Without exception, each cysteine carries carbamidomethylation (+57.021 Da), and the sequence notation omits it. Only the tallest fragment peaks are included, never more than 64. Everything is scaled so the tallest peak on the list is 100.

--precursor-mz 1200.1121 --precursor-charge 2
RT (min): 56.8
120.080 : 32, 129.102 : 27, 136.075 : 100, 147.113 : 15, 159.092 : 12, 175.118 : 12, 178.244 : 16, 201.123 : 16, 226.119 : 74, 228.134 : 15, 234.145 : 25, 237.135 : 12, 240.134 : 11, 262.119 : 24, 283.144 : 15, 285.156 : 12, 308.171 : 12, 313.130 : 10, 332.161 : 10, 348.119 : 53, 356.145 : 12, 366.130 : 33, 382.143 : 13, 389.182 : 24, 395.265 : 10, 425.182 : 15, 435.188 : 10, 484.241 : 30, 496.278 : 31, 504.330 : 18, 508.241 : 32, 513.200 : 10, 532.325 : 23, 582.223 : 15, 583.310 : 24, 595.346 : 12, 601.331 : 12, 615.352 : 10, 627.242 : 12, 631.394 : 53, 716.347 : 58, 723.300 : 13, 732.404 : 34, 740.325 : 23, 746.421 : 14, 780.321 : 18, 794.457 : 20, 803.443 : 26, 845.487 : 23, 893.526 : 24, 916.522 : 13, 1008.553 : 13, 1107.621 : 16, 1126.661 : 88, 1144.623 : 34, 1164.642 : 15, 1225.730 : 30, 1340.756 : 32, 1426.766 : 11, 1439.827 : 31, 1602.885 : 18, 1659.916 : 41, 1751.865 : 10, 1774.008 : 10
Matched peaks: 136.075 imm Y; 1126.661 y10; 631.394 internal PLLAHV; 348.119 b3-H2O; 1659.916 y15; 732.404 y6; 366.130 b3; 120.080 imm F; 1340.756 y12; 1439.827 y13; 496.278 y4; 1225.730 y11; 129.102 y1-H2O; 803.443 y7; 234.145 y2; 262.119 internal FN; 532.325 internal PLLAH; 740.325 b6; 780.321 b7-NH3; 1602.885 y14; 147.113 y1; 228.134 internal NL; 425.182 internal YFN; 1008.553 y18-H2O²⁺; 916.522 y8; 723.300 b6-NH3; 237.135 internal HV; 308.171 internal AHV; 595.346 y5; 627.242 b5; 285.156 internal NLG; 435.188 internal GYVD; 395.265 internal PLLA; 513.200 b4
Proposed peptides:
1. DSYFNLGYVDVPLLAHVYVSK | 99%
Chemical formula: C114H167N25O32; Calculated monoisotopic mass: 2398.2209 Da; Precursor mass error: -4.7 ppm; Explained intensity: 60%; Backbone bonds with an ion: 16 of 20; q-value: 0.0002; Observed mass: 2398.210 Da; Specificity: one end was not made by the enzyme

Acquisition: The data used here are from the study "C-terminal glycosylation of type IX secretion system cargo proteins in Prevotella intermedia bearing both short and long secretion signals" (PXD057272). Taxon: Prevotella intermedia ATCC 25611 = DSM 20706. The sample: strain: ATCC 25611; medium: brain-heart infusion and tryptic soy broth with hemin, vitamin K and cysteine; time: 24 h growth. The protease here was trypsin. Measurements were performed with Orbitrap Fusion Lumos as the instrument.